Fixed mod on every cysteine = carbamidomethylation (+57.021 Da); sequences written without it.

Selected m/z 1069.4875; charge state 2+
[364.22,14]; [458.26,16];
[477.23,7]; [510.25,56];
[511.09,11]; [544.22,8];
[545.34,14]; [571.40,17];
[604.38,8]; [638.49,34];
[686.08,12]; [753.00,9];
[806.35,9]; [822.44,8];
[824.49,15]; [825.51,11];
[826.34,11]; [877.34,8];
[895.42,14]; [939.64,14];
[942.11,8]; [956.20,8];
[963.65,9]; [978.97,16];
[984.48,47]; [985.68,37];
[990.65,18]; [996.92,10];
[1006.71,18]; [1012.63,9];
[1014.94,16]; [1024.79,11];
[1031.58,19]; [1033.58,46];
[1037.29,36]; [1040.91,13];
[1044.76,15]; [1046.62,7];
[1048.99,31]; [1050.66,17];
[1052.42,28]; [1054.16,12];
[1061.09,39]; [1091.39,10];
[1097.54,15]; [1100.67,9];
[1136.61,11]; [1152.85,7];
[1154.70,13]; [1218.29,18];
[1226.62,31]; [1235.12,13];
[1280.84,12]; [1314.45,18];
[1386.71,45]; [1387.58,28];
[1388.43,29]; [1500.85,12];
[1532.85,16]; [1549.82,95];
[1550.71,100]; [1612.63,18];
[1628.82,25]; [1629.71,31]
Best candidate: IFNTIYCELCGEGAPEHK
Confidence in the match: secure
Calculated monoisotopic mass: 2136.9609 Da; Share of listed intensity explained: 50%; Bond coverage: 9 of 17; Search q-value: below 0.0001; Neutral mass: 2136.960 Da
What each peak is: 510.25 y4; 638.49 y6; 824.49 y8; 984.48 y9; 1097.54 y10; 1226.62 y11; 1386.71 y12; 1549.82 y13; 939.64 y16(2+); 1154.70 b9; 1500.85 b12; 1628.82 b14; 458.26 b4-18; 571.40 b5-18; 895.42 b7-17; 1136.61 b9-18; 511.09 y4 isotope; 985.68 y9 isotope; 1387.58 y12 isotope; 1550.71 y13 isotope; 1629.71 b14 isotope

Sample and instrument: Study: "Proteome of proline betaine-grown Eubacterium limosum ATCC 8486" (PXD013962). The material is from Eubacterium limosum. The enzyme used for digestion was trypsin. MS/MS acquired on Orbitrap Fusion. Fragment m/z values are accurate only to about 0.5.